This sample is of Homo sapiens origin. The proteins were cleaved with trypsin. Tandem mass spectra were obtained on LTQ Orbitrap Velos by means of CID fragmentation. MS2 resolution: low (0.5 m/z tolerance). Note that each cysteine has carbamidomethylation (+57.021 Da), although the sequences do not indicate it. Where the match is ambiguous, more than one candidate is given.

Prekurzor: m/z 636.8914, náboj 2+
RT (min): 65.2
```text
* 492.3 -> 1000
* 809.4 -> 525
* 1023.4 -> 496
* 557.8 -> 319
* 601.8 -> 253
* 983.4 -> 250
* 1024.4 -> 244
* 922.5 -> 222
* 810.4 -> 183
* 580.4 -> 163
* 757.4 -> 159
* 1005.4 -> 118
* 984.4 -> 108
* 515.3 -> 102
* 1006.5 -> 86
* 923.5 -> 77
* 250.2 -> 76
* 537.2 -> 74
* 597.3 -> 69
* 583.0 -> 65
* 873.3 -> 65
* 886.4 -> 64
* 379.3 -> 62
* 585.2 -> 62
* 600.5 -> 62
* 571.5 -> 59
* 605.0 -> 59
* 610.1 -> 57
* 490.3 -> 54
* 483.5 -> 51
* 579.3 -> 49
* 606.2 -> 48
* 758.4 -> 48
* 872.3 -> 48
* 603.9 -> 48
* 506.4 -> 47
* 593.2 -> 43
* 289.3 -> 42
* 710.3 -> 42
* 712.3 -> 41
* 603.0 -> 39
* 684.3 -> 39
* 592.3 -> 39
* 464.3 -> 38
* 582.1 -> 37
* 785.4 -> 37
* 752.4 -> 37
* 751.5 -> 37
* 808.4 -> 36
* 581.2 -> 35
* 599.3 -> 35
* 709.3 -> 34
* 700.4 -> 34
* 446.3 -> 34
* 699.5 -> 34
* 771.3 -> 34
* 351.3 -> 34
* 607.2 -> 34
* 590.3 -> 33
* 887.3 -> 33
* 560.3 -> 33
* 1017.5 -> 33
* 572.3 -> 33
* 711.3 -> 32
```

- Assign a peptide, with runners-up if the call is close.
  LK(+8.01)TLPDEVLTK(+8.01) (prob. 0.99)

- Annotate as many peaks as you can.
  809.4: y7 | 1023.4: y9 | 1024.4: y9 13C | 922.5: y8 | 810.4: y7 13C | 580.4: y10(2+) or y5-17 | 1005.4: y9-18 | 1006.5: y9-18 13C | 923.5: y8 13C | 250.2: b2 | 597.3: y5 | 886.4: b8-18 | 579.3: y5-18 | 712.3: y6 | 464.3: b4 | 446.3: b4-18 | 1017.5: b9

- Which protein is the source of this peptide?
  Apoptosis inhibitor 5 (API5, Q9BZZ5), residues 159 to 169.

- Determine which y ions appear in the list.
  y5, y6, y7, y8 and y9.

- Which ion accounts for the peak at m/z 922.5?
  The ion y8 accounts for m/z 922.5: the last 8 residues (LPDEVLTK), charge 1+.

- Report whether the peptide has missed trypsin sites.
  It has none.